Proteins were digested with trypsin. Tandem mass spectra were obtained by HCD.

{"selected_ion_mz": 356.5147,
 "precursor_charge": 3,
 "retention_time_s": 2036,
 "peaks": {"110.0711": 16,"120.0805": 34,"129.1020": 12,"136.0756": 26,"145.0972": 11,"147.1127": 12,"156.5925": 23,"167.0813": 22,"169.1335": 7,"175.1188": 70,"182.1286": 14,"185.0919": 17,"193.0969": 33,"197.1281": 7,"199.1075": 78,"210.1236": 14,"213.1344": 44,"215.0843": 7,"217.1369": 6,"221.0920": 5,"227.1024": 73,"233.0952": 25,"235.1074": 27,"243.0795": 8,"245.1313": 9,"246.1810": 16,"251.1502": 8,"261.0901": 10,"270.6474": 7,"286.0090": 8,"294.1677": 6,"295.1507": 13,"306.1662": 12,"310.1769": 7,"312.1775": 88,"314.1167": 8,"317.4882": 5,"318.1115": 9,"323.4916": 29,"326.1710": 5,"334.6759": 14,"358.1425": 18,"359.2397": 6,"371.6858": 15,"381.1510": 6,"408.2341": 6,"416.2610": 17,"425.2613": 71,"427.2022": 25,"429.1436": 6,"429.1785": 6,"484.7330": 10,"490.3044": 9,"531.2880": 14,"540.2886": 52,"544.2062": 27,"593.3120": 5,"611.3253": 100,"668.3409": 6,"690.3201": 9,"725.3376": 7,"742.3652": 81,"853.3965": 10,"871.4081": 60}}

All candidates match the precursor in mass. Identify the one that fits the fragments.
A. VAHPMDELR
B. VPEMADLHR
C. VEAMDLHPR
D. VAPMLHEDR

Final answer: B, VPEMADLHR. b and y ions matched: 2 for A, 15 for B, 2 for C and 2 for D.

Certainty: very strong
Fragment ions: 110.07 [imm. H], 156.59 [y(2)^2], 169.13 [a(2)], 175.12 [y(1)], 197.13 [b(2)], 199.11 [int(PE-CO)], 213.13 [y(3)^2], 227.10 [int(PE)], 233.10 [int(EM-CO)], 243.08 [int(EM-H2O)], 251.15 [int(LH)], 261.09 [int(EM)], 270.65 [y(4)^2], 294.17 [y(2)-H2O], 295.15 [y(2)-NH3], 306.17 [y(5)^2], 312.18 [y(2)], 318.11 [int(MAD)], 323.49 [y(8)^3], 326.17 [b(3)], 358.14 [int(PEM)], 371.69 [y(6)^2], 408.23 [y(3)-NH3], 425.26 [y(3)], 427.20 [y(7)-H2O^2], 429.18 [int(PEMA)], 484.73 [y(8)^2], 540.29 [y(4)], 544.21 [int(PEMAD)], 593.31 [y(5)-H2O], 611.33 [y(5)], 725.34 [y(6)-NH3], 742.37 [y(6)], 853.40 [y(7)-H2O], 871.41 [y(7)]